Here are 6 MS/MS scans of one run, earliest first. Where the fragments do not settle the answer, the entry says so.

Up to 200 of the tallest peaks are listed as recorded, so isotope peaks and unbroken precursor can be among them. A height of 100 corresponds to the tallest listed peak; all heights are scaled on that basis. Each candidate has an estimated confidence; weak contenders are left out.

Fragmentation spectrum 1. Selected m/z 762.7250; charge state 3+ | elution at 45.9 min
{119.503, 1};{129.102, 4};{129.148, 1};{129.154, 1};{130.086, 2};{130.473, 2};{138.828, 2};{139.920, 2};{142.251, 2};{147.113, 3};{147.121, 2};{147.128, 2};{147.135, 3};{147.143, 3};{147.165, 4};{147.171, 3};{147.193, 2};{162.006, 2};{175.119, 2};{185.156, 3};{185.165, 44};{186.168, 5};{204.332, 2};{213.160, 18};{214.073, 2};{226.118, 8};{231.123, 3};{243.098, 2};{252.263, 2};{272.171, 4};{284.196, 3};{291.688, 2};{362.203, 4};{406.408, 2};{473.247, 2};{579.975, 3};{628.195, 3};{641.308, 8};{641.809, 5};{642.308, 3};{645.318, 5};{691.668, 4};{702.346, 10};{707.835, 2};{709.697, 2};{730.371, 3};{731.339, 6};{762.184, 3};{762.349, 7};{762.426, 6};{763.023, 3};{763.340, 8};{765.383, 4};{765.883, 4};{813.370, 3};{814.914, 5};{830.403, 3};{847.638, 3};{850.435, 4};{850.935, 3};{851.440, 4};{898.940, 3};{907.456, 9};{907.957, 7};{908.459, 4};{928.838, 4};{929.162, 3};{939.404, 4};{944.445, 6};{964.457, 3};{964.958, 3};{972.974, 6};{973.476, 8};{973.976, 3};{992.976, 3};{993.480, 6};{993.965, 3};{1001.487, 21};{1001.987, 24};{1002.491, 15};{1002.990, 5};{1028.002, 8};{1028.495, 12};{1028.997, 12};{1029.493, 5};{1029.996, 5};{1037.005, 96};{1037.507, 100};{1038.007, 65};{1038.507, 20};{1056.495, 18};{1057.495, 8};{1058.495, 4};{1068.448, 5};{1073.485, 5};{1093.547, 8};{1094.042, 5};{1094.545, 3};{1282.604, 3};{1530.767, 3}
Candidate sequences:
  KAKVIAGMNAVEENQGPGESQK as its M+1 isotope	probable, 90%
PTMs: none
Backbone bonds with an ion: 7 of 21
Peaks accounted for: 129.10 [y_1-H2O]; 130.09 [y_1-NH3]; 147.11 [y_1]; 362.20 [y_3]; 645.32 [y_6]; 702.35 [y_7]; 813.37 [y_8-NH3]; 830.40 [y_8]; 944.45 [y_9]; 1073.49 [y_10]

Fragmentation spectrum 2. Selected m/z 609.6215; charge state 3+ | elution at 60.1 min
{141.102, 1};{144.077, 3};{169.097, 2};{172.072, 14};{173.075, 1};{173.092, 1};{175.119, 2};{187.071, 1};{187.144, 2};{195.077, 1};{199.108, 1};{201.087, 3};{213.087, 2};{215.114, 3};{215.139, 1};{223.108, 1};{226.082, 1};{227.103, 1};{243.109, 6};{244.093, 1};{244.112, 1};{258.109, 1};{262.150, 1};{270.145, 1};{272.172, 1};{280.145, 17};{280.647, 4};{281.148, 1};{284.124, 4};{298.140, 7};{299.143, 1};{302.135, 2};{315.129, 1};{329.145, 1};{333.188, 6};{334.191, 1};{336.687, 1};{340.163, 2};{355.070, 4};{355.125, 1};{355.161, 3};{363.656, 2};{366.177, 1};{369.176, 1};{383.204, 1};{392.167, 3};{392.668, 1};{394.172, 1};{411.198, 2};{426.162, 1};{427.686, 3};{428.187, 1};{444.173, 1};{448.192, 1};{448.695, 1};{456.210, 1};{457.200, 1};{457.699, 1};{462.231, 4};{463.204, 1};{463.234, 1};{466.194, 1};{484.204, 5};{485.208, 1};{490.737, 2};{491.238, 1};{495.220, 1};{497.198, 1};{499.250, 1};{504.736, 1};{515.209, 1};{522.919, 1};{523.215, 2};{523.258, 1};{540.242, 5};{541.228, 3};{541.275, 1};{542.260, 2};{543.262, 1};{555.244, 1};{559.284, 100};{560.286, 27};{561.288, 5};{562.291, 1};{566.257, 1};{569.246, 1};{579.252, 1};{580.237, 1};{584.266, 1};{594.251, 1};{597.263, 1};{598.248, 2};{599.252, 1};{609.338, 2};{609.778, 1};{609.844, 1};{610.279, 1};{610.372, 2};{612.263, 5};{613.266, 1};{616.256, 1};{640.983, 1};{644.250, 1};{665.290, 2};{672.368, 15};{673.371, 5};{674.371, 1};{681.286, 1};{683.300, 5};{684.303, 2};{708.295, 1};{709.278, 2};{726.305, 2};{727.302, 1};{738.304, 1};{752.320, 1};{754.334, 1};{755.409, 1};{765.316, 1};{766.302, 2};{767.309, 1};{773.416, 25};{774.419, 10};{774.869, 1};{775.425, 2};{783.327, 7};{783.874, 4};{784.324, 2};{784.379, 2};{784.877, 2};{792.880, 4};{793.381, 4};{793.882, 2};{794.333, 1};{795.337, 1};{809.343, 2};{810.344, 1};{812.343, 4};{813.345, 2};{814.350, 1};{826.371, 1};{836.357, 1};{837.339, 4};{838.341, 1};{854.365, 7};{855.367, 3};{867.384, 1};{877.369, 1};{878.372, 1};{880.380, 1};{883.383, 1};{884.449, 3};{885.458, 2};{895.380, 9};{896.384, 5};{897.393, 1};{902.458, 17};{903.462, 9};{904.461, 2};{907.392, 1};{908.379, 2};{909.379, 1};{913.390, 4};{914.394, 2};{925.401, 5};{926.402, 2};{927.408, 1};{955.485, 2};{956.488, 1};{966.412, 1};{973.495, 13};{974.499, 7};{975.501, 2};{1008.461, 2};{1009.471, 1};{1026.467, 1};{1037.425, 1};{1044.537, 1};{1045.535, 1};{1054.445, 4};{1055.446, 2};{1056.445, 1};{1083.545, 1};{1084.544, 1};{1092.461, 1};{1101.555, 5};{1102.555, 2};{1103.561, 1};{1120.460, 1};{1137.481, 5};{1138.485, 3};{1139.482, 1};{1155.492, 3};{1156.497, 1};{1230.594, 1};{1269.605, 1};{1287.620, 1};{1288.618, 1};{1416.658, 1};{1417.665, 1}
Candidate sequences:
  (+57.02)-GGAPAEGEGAAETLPEASR	possible, 50%
Peaks accounted for: 141.10 [int AP-CO]; 144.08 [a_2]; 169.10 [int AP]; 172.07 [b_2]; 173.08 [b_2 iso1]; 173.09 [int AE-CO]; 175.12 [y_1]; 187.07 [int EG]; 187.14 [int TL-CO]; 199.11 [int PE-CO]; 201.09 [int AE]; 215.11 [a_3]; 215.14 [int TL]; 223.11 [y_4-NH3++]; 226.08 [int GEG-H2O]; 227.10 [int PE]; 243.11 [b_3]; 244.09 [int GEG]; 244.11 [b_3 iso1]; 258.11 [int AEG]; 262.15 [y_2]; 280.15 [y_5++]; 280.65 [y_5++ iso1]; 281.15 [y_5++ iso2]; 284.12 [int AET-H2O]; 298.14 [int PAE]; 299.14 [int PAE iso1]; 302.14 [int AET]; 315.13 [int GEGA]; 329.15 [int EGAA]; 333.19 [y_3]; 334.19 [y_3 iso1]; 336.69 [y_6++]; 340.16 [b_4]; 355.16 [int PAEG]; 369.18 [int APAE]; 383.20 [a_5]; 411.20 [b_5]; 462.23 [y_4]; 463.23 [y_4 iso1]; 484.20 [int PAEGE]; 485.21 [int PAEGE iso1]; 540.24 [b_6]; 541.23 [int PAEGEG]; 541.28 [y_5-H2O]; 542.26 [y_5-NH3]; 543.26 [y_5-NH3 iso1]; 559.28 [y_5]; 560.29 [y_5 iso1]; 561.29 [y_5 iso2]; 562.29 [y_5 iso3]; 579.25 [b_7-H2O]; 597.26 [b_7]; 672.37 [y_6]; 673.37 [y_6 iso1]; 674.37 [y_6 iso2]; 708.30 [b_8-H2O]; 726.31 [b_8]; 727.30 [b_8 iso1]; 755.41 [y_7-H2O]; 765.32 [b_9-H2O]; 773.42 [y_7]; 774.42 [y_7 iso1]; 775.43 [y_7 iso2]; 783.33 [b_9]; 783.87 [y_16-H2O++]; 784.32 [b_9 iso1]; 784.38 [y_16-H2O++ iso1]; 784.88 [y_16-H2O++ iso2]; 792.88 [y_16++]; 793.38 [y_16++ iso1]; 793.88 [y_16++ iso2]; 826.37 [a_10]; 836.36 [b_10-H2O]; 854.37 [b_10]; 855.37 [b_10 iso1]; 884.45 [y_8-H2O]; 885.46 [y_8-H2O iso1]; 902.46 [y_8]; 903.46 [y_8 iso1]; 904.46 [y_8 iso2]; 907.39 [b_11-H2O]; 925.40 [b_11]; 926.40 [b_11 iso1]; 927.41 [b_11 iso2]; 955.49 [y_9-H2O]; 956.49 [y_9-H2O iso1]; 973.50 [y_9]; 974.50 [y_9 iso1]; 975.50 [y_9 iso2]; 1044.54 [y_10]; 1045.54 [y_10 iso1]; 1054.45 [b_12]; 1055.45 [b_12 iso1]; 1056.45 [b_12 iso2]; 1083.55 [y_11-H2O]; 1084.54 [y_11-H2O iso1]; 1101.56 [y_11]; 1102.56 [y_11 iso1]; 1103.56 [y_11 iso2]; 1137.48 [b_13-H2O]; 1138.49 [b_13-H2O iso1]; 1139.48 [b_13-H2O iso2]; 1155.49 [b_13]; 1156.50 [b_13 iso1]; 1230.59 [y_12]; 1269.61 [y_13-H2O]; 1287.62 [y_13]; 1288.62 [y_13 iso1]; 1416.66 [y_14]; 1417.67 [y_14 iso1]

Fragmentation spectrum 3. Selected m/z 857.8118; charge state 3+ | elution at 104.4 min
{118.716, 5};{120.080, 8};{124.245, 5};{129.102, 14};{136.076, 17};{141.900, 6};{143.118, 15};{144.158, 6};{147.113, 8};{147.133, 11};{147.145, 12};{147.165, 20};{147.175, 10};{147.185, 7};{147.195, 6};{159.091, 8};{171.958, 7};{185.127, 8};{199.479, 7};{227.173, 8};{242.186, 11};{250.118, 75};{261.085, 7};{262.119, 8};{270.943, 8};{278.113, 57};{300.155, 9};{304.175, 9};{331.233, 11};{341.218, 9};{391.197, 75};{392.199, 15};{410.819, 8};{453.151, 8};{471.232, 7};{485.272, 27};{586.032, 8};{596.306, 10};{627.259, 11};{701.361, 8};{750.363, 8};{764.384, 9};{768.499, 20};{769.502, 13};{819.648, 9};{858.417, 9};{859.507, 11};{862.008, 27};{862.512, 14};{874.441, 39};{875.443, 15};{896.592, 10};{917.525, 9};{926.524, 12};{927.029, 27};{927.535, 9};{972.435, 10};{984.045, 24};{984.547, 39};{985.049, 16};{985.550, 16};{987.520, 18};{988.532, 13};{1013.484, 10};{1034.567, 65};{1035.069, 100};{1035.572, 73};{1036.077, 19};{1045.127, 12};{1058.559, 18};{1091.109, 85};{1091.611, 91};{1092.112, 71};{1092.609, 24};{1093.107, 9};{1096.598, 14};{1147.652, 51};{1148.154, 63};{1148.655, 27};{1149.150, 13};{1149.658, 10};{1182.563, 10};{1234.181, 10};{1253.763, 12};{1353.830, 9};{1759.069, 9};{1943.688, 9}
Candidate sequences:
  NYLLTDEGLEAVNKDKPLGAVALK	probable, 90%
PTMs: none
Error: +7.0 ppm
Backbone bonds with an ion: 11 of 23
Peaks accounted for: 129.10 [y_1-H2O]; 136.08 [Imm-Y]; 147.11 [y_1]; 185.13 [int AL]; 227.17 [int LL]; 242.19 [y_2-H2O]; 250.12 [a_2]; 261.09 [b_2-NH3]; 278.11 [b_2]; 300.16 [int EGL]; 331.23 [y_3]; 341.22 [int LGAV]; 391.20 [b_3]; 392.20 [b_3 iso1]; 768.50 [y_8]; 769.50 [y_8 iso1]; 862.01 [y_17++]; 862.51 [y_17++ iso1]; 896.59 [y_9]; 917.53 [y_18-H2O++]; 926.52 [y_18++]; 984.05 [y_19++]; 984.55 [y_19++ iso1]; 985.05 [y_19++ iso2]; 985.55 [y_19++ iso3]; 1034.57 [y_20++]; 1035.07 [y_20++ iso1]; 1035.57 [y_20++ iso2]; 1036.08 [y_20++ iso3]; 1091.11 [y_21++]; 1091.61 [y_21++ iso1]; 1092.11 [y_21++ iso2]; 1092.61 [y_21++ iso3]; 1147.65 [y_22++]; 1148.15 [y_22++ iso1]; 1148.66 [y_22++ iso2]; 1149.15 [y_22++ iso3]; 1253.76 [y_12]

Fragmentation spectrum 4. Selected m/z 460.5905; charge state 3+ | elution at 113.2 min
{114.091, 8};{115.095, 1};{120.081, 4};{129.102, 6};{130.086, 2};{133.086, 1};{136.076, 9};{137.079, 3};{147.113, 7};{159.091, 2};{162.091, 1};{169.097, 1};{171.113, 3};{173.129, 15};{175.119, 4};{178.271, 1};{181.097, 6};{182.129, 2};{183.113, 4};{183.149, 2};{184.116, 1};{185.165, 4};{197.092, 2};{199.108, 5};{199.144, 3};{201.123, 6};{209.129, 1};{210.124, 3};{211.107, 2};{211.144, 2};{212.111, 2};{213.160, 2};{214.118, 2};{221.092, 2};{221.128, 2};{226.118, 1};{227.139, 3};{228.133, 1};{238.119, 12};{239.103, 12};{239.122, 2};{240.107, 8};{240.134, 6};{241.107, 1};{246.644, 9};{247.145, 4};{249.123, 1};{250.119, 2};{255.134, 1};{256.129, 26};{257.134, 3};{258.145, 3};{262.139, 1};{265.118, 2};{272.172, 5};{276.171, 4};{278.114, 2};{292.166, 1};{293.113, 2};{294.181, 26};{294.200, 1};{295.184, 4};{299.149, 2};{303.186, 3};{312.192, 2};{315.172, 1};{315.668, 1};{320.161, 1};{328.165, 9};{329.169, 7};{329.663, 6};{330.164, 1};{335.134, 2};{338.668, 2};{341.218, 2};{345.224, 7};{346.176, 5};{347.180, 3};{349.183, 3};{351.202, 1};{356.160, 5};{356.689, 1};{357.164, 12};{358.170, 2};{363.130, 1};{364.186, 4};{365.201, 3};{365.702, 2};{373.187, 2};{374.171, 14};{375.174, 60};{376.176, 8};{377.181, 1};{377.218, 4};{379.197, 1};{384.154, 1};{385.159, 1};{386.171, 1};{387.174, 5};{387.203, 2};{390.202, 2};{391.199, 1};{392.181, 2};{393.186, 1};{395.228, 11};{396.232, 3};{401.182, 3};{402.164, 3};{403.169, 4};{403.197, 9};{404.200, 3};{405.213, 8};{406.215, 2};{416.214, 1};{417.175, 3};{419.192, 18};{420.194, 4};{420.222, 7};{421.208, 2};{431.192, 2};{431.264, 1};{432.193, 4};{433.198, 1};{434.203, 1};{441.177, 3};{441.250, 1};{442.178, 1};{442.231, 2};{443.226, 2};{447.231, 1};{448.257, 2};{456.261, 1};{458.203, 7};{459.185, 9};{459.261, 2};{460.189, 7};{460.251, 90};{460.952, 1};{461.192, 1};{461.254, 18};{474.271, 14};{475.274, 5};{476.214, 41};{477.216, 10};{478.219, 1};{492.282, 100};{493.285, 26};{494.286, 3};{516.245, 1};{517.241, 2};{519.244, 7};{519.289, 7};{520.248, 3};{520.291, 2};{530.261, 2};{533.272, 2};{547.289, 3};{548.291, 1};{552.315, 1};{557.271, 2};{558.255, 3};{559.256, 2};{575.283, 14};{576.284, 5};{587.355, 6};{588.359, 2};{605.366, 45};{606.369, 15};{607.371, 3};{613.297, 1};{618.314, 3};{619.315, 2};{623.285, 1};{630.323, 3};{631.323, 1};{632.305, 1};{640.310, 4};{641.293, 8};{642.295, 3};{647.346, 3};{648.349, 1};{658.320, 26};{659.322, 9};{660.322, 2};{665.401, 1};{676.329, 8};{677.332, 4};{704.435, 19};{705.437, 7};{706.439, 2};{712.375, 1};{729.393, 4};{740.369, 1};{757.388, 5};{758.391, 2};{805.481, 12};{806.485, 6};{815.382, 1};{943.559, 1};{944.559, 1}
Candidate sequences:
  (+42.01)-VNYGVTVLPTFK	probable, 85%
PTMs: acetylation on the N-terminus
Error: +0.0 ppm
Backbone bonds with an ion: 10 of 11
Peaks accounted for: 114.09 [a_1]; 115.10 [a_1 iso1]; 120.08 [Imm-F]; 129.10 [y_1-H2O]; 130.09 [y_1-NH3]; 136.08 [Imm-Y]; 147.11 [y_1]; 171.11 [int PT-CO]; 173.13 [int VT-CO]; 181.10 [int PT-H2O]; 183.11 [int VT-H2O]; 183.15 [int LP-CO]; 184.12 [int VT-H2O iso1]; 185.17 [int VL-CO]; 199.11 [int PT]; 201.12 [int VT]; 211.14 [int LP]; 213.16 [int VL]; 221.09 [int YG]; 221.13 [int TF-CO]; 228.13 [a_2]; 238.12 [b_2-H2O]; 239.10 [b_2-NH3]; 239.12 [b_2-H2O iso1]; 240.13 [int GVT-H2O]; 246.64 [y_4++]; 247.15 [y_4++ iso1]; 249.12 [int TF]; 250.12 [int NY-CO]; 256.13 [b_2]; 257.13 [b_2 iso1]; 258.15 [int GVT]; 276.17 [y_2-H2O]; 278.11 [int NY]; 294.18 [y_2]; 295.18 [y_2 iso1]; 303.19 [y_5++]; 312.19 [int LPT]; 320.16 [int YGV]; 328.17 [int PTF-H2O]; 335.13 [int NYG]; 346.18 [int PTF]; 377.22 [y_3-H2O]; 391.20 [a_3]; 395.23 [y_3]; 396.23 [y_3 iso1]; 401.18 [b_3-H2O]; 402.16 [b_3-NH3]; 419.19 [b_3]; 420.19 [b_3 iso1]; 421.21 [int YGVT]; 434.20 [int NYGV]; 458.20 [b_4-H2O]; 459.26 [int LPTF]; 474.27 [y_4-H2O]; 475.27 [y_4-H2O iso1]; 476.21 [b_4]; 477.22 [b_4 iso1]; 478.22 [b_4 iso2]; 492.28 [y_4]; 493.29 [y_4 iso1]; 494.29 [y_4 iso2]; 547.29 [a_5]; 548.29 [a_5 iso1]; 557.27 [b_5-H2O]; 558.26 [b_5-NH3]; 559.26 [b_5-NH3 iso1]; 575.28 [b_5]; 576.28 [b_5 iso1]; 587.36 [y_5-H2O]; 588.36 [y_5-H2O iso1]; 605.37 [y_5]; 606.37 [y_5 iso1]; 607.37 [y_5 iso2]; 658.32 [b_6-H2O]; 659.32 [b_6-H2O iso1]; 660.32 [b_6-H2O iso2]; 676.33 [b_6]; 677.33 [b_6 iso1]; 704.44 [y_6]; 705.44 [y_6 iso1]; 706.44 [y_6 iso2]; 757.39 [b_7-H2O]; 758.39 [b_7-H2O iso1]; 805.48 [y_7]; 806.49 [y_7 iso1]; 943.56 [y_9-H2O]; 944.56 [y_9-H2O iso1]

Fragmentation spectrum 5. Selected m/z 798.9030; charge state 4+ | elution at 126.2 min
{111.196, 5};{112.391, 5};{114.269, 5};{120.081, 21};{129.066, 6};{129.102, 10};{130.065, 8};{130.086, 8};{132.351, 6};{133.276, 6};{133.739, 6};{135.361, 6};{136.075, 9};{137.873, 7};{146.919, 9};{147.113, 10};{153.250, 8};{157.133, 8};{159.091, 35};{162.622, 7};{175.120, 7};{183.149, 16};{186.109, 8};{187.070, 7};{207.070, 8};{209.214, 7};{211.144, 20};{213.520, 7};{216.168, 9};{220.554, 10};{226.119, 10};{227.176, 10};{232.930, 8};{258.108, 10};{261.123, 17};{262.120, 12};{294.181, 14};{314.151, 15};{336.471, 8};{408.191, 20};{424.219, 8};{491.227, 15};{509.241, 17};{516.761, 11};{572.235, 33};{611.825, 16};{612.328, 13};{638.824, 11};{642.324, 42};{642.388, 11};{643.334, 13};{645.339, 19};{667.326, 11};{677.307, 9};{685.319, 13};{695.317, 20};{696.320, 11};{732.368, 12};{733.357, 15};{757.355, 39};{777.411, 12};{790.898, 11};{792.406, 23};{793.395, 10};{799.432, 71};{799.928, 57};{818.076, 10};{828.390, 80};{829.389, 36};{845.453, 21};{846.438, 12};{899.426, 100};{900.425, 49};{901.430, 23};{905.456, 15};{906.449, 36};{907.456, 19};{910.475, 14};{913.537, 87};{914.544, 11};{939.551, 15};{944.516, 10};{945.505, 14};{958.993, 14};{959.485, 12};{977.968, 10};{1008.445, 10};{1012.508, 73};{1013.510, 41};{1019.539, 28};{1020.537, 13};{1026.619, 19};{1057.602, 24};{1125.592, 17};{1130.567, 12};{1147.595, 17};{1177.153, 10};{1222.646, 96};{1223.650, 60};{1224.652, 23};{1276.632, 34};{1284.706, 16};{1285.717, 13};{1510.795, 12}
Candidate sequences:
  GK(+57.02)SALMFNLQEPYFTWPLIAADGGYAFK	likely, 65%
Peaks accounted for: 120.08 [Imm-F]; 129.10 [y_1-H2O]; 130.09 [y_1-NH3]; 136.08 [Imm-Y]; 147.11 [y_1]; 159.09 [Imm-W]; 183.15 [int PL-CO]; 187.07 [int AD]; 211.14 [int PL]; 226.12 [b_2-NH3]; 227.18 [int LI]; 258.11 [int QE]; 261.12 [int PY]; 262.12 [int FN]; 294.18 [y_2]; 408.19 [int PYF]; 509.24 [int PYFT]; 611.83 [y_12++]; 612.33 [y_12++ iso1]; 638.82 [b_11++]; 642.32 [y_6]; 645.34 [b_6]; 695.32 [int PYFTW]; 696.32 [int PYFTW iso1]; 757.36 [y_7]; 792.41 [b_7]; 828.39 [y_8]; 829.39 [y_8 iso1]; 899.43 [y_9]; 900.43 [y_9 iso1]; 901.43 [y_9 iso2]; 906.45 [b_8]; 907.46 [b_8 iso1]; 958.99 [y_17++]; 1012.51 [y_10]; 1013.51 [y_10 iso1]; 1019.54 [b_9]; 1020.54 [b_9 iso1]; 1125.59 [y_11]; 1130.57 [b_10-NH3]; 1147.60 [b_10]; 1222.65 [y_12]; 1223.65 [y_12 iso1]; 1224.65 [y_12 iso2]; 1276.63 [b_11]

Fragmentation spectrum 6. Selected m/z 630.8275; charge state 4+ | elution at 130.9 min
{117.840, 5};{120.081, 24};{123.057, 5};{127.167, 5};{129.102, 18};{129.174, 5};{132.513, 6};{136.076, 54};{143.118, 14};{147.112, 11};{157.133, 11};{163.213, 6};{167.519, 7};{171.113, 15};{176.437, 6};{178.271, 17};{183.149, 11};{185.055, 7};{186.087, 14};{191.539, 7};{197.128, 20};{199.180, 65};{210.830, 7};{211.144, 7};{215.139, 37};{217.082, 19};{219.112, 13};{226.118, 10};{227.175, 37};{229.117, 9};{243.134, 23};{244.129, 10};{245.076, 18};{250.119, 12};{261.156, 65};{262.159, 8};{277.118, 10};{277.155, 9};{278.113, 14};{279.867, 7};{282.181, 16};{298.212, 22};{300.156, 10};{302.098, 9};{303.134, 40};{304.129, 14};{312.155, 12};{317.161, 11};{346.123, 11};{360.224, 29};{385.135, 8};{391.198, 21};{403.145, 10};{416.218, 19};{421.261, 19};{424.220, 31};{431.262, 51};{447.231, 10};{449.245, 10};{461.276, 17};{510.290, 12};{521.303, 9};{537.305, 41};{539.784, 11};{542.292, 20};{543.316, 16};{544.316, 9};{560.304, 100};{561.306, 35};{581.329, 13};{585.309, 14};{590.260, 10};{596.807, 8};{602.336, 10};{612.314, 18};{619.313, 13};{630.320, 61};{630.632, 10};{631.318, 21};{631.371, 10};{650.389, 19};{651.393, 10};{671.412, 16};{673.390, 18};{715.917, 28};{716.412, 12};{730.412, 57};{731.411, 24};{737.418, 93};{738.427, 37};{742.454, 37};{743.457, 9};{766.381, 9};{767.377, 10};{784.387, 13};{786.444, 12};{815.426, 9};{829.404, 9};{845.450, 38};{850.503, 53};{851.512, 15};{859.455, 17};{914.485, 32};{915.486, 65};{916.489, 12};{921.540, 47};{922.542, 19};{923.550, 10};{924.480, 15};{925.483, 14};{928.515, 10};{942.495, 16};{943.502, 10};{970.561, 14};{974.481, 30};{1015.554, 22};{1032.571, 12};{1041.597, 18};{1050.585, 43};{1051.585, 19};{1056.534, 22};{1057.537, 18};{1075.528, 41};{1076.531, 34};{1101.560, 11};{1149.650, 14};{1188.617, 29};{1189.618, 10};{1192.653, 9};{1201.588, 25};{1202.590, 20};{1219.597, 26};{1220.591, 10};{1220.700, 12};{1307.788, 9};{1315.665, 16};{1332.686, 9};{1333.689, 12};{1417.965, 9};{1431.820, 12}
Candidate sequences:
  ELAKE(-18.01)FLENYLLTDEGLEAVNK	possible, 50%
  ELAKEFLE(-18.01)NYLLTDEGLEAVNK	unlikely, 30%
Peaks accounted for for the first candidate: 120.08 [Imm-F]; 129.10 [y_1-H2O]; 136.08 [Imm-Y]; 147.11 [y_1]; 215.14 [a_2]; 243.13 [b_2]; 244.13 [y_2-NH3]; 261.16 [y_2]; 262.16 [y_2 iso1]; 277.16 [b_5++]; 300.16 [int EGL]; 302.10 [int DEG]; 346.12 [int TDE]; 360.22 [y_3]; 391.20 [int NYL]; 403.15 [int TDEG]; 431.26 [y_4]; 542.29 [y_5-H2O]; 560.30 [y_5]; 561.31 [y_5 iso1]; 673.39 [y_6]; 730.41 [y_7]; 731.41 [y_7 iso1]; 859.46 [y_8]; 924.48 [b_8-H2O]; 925.48 [b_8-H2O iso1]; 942.50 [b_8]; 943.50 [b_8 iso1]; 974.48 [y_9]; 1056.53 [b_9]; 1057.54 [b_9 iso1]; 1075.53 [y_10]; 1076.53 [y_10 iso1]; 1188.62 [y_11]; 1189.62 [y_11 iso1]; 1201.59 [b_10-H2O]; 1202.59 [b_10-H2O iso1]; 1219.60 [b_10]; 1220.59 [b_10 iso1]; 1315.67 [b_11-NH3]; 1332.69 [b_11]; 1333.69 [b_11 iso1]

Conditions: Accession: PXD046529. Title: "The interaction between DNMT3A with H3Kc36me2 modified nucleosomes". In terms of species, the sample is from Homo sapiens. Recorded for this sample: material: recombinant DNMT3A1 (1-427) in complex with H3Kc36me2 nucleosomes; treatment: EDC/sulfo-NHS cross-linking; extract: gel bands above DNMT3A1 1-427, tryptic digest. The protease here was trypsin. Data were collected on Orbitrap Fusion Lumos.